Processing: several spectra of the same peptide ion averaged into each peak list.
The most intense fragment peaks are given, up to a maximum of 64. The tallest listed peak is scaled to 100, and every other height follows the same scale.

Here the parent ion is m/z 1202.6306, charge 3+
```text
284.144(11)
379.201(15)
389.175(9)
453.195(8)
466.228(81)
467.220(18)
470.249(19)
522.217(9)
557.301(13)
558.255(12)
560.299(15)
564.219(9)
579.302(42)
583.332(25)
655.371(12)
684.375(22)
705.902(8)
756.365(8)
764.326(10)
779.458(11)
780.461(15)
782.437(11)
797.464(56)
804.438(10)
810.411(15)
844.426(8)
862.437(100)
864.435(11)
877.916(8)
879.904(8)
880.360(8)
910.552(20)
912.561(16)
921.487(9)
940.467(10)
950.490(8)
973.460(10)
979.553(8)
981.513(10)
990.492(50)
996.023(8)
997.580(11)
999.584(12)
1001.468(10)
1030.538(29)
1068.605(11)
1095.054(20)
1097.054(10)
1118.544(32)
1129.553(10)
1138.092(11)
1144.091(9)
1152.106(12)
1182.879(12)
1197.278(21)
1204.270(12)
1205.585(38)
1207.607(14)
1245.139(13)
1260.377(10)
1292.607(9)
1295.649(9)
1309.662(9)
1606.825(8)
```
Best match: LAGIDLTILSAQITQSTDFAELVSQQPWLSTMK
How sure: fairly high, 90%
Modifications: none
Molecular formula: C161H261N39O52S
Monoisotopic mass: 3604.8699 Da
Bonds covered: 15 of 32
Order not fixed by the main ion series: L1-D5, Q12-T17, D18-V23, P27-W28, T31-K33
Explained peaks:
379.201 y3
466.228 y4
579.302 y5
862.437 y7
990.492 y8
1118.544 y9
1205.585 y10
940.467 y16^2
470.249 b5
583.332 b6
684.375 b7
797.464 b8
910.552 b9
997.580 b10
1068.605 b11
844.426 y7-18
973.460 y8-17
779.458 b8-18
979.553 b10-18

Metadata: The sample material stems from Zea mays. MS/MS fragmentation: CID.